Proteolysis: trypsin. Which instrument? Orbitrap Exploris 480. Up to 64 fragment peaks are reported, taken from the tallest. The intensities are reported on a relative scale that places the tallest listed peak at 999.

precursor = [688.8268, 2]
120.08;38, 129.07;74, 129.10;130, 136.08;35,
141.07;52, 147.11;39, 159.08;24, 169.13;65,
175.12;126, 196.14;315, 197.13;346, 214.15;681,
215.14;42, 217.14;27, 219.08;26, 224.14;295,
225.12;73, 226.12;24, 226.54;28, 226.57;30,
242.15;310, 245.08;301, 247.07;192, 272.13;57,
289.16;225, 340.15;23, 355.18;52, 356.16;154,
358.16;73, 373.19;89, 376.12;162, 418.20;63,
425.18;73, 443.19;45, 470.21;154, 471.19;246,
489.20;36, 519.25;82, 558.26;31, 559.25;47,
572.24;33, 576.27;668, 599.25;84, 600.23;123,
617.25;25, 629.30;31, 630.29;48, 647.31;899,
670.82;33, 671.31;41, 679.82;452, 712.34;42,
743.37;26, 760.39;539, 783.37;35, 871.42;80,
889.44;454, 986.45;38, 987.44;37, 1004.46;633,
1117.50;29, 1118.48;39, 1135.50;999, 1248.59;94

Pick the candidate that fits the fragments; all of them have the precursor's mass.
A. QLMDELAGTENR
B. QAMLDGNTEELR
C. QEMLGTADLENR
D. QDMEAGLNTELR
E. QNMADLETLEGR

A, that is, QLMDELAGTENR. Tally of matched b and y ions: 14 for A, 3 for B, 5 for C, 2 for D and 2 for E.

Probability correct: 0.99
Ions assigned: 129.07 AG internal, 141.07 GT-H2O internal, 159.08 GT internal, 175.12 y1, 214.15 a2, 219.08 MD-CO internal, 224.14 b2-H2O, 225.12 b2-NH3, 242.15 b2, 245.08 DE internal, 247.07 MD internal, 272.13 y2-NH3, 289.16 y2, 355.18 b3-H2O, 356.16 b3-NH3, 358.16 DEL internal, 373.19 b3, 376.12 MDE internal, 418.20 y3, 470.21 b4-H2O, 471.19 b4-NH3, 489.20 LMDE internal, 519.25 y4, 558.26 y5-H2O, 559.25 y5-NH3, 576.27 y5, 599.25 b5-H2O, 600.23 b5-NH3, 617.25 b5, 629.30 y6-H2O, 630.29 y6-NH3, 647.31 y6, 679.82 prec-H2O^2, 712.34 b6-H2O, 743.37 y7-NH3, 760.39 y7, 783.37 b7-H2O, 871.42 y8-H2O, 889.44 y8, 986.45 y9-H2O, 987.44 y9-NH3, 1004.46 y9, 1117.50 y10-H2O, 1118.48 y10-NH3, 1135.50 y10, 1248.59 y11